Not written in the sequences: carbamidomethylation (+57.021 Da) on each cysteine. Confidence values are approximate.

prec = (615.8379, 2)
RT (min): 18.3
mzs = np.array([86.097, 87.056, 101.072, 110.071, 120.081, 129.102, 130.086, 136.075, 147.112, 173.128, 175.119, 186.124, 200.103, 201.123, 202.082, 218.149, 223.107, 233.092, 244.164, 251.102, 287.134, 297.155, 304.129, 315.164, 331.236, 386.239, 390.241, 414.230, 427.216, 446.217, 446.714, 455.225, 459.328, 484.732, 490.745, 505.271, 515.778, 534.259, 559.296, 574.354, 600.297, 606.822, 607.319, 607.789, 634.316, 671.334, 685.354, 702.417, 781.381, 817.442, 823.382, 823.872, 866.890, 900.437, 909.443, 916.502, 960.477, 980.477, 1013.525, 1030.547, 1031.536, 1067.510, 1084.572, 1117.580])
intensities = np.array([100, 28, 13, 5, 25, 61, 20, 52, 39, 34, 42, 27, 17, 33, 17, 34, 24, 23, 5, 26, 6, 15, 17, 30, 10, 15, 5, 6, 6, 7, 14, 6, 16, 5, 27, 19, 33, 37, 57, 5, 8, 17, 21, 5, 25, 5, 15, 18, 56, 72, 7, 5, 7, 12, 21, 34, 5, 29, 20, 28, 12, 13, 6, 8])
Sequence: LSNVDQDKIAK
Chance of being right: 99%
Monoisotopic mass: 1229.6616 Da; Precursor mass error: -0.3 ppm; Source protein: DNA replication licensing factor MCM2 (A0A7M7LQN2); Location: 704-714; Neutral mass: 1229.661 Da; Order taken from the database: none
Interpreted peaks: imm L/I 86.097 | imm N 87.056 | imm Q 101.072 | y1-H2O 129.102 | y1-NH3 130.086 | y1 147.112 | a2 173.128 | b2 201.123 | int(SN) 202.082 | y2 218.149 | b3-H2O 297.155 | b3 315.164 | y3 331.236 | a4 386.239 | b4 414.230 | y4 459.328 | y9 2+ 515.778 | y10 2+ 559.296 | y5 574.354 | parent-H2O 2+ 606.822 | parent-NH3 2+ 607.319 | y6 702.417 | y7 817.442 | b8 900.437 | y8 916.502 | b9 1013.525 | y9 1030.547 | b10 1084.572 | y10 1117.580
Probably co-isolated: YSAQFESKDR (2+), giving y1 175.119 | b2 251.102 | y4 505.271 | y5 634.316 | y6 781.381 | y7 909.443 | y8 980.477 | y9 1067.510

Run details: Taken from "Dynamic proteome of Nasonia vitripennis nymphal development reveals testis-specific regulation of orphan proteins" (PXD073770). The sample was sourced from Nasonia vitripennis. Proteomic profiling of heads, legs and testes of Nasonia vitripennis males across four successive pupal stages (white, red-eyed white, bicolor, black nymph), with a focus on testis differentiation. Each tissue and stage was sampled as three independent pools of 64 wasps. Digestion enzyme: trypsin. Mass spectrometer used: Q Exactive HF.